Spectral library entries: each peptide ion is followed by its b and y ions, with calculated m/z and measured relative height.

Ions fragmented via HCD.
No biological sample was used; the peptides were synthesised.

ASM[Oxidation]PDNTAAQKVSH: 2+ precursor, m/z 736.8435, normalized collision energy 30
156.077	38	y1
159.076	5	b2
243.109	36	y2
306.112	23	b3
342.177	9	y3
470.272	12	y4
584.291	91	y11++
598.331	10	y5
657.809	28	y12++
669.368	21	y6
701.325	7	y13++
740.405	24	y7
841.453	19	y8
875.356	5	b9
955.496	14	y9
1070.522	7	y10
1167.575	100	y11
1230.578	7	b12

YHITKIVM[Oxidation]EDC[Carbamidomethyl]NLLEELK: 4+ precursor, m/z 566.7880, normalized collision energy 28
147.113	9	y1
260.197	19	y2
301.130	23	b2
316.187	3	y5++
389.239	7	y3
414.214	7	b3
416.209	3	b10+++
428.258	3	b7++
501.776	4	b8++
515.261	3	b4
518.282	65	y4
566.297	7	b9++
623.810	35	b10++
631.366	100	y5
703.826	18	b11++
705.318	4	y11++
744.450	8	y6
760.847	43	b12++
817.389	9	b13++
855.509	5	b7
858.493	1	y7
1002.544	2	b8

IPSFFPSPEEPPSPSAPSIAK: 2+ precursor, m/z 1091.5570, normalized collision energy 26
147.113	5	y1
211.144	8	b2
218.150	10	y2
298.176	8	b3
331.234	3	y3
418.266	3	y4
445.245	21	b4
515.319	51	y5
526.293	3	y11++
586.356	8	y6
592.313	72	b5
689.366	5	b6
703.862	15	y14++
770.441	28	y8
776.398	23	b7
795.904	38	y16++
857.473	3	y9
869.438	26	y17++
942.973	3	y18++
954.525	8	y10
1002.493	8	b9
1035.015	18	y20++
1051.578	100	y11
1131.536	44	b10
1180.621	8	y12
1406.716	28	y14
1412.673	10	b13
1493.748	8	y15
1590.801	74	y16
1667.795	10	b16
1737.869	5	y17

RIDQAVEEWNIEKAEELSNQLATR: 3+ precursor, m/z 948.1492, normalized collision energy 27
385.219	33	b3
680.365	67	y12++
789.421	67	y7
841.928	67	b14++
902.505	67	y8
906.450	67	b15++
941.469	67	b8
1031.548	33	y9
1160.591	67	y10
1231.628	100	y11
1241.591	33	b10

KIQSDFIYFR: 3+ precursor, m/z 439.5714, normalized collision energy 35
175.119	29	y1
242.186	2	b2
243.129	3	y3++
322.187	24	y2
370.245	5	b3
457.277	2	b4
485.251	100	y3
572.304	23	b5
598.335	19	y4
719.372	18	b6
745.403	3	y5
832.456	1	b7